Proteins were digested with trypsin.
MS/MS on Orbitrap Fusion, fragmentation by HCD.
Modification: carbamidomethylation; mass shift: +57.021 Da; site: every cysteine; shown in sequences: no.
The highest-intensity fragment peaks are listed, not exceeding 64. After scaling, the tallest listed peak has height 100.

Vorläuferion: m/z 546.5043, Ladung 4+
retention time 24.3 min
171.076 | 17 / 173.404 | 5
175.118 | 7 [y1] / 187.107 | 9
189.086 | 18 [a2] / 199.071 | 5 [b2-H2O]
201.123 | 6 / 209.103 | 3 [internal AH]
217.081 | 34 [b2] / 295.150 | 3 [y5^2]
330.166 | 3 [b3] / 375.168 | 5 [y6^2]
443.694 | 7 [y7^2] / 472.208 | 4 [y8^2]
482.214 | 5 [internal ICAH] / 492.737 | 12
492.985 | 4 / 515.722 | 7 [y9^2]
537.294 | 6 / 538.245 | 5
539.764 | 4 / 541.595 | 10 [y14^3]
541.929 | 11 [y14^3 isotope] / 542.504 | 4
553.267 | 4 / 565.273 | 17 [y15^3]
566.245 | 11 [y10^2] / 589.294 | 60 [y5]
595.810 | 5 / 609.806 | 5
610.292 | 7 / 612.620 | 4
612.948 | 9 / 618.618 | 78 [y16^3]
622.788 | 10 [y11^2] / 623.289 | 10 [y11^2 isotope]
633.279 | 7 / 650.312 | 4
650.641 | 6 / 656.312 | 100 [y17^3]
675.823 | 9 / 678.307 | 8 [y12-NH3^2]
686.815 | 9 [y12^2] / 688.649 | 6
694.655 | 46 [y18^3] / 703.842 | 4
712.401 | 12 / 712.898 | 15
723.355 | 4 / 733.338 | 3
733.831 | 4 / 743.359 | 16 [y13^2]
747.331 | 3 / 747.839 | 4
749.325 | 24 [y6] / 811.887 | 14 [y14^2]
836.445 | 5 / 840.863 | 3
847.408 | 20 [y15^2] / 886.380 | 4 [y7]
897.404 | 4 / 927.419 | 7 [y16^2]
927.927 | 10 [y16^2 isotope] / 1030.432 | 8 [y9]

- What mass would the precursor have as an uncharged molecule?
  It is 2181.988 Da, since (m/z − 1.00728) × 4 gives that value.

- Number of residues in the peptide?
  It contains 19 residues.

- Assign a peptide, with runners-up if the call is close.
  TDICAHLQLTSGHCPTTDR
Match confidence: 0.99

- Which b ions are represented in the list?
  b2 and b3.

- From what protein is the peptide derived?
  FtsX-like permease family protein (FEAC_14960, A0A0D8FUV1), residues 124 to 142.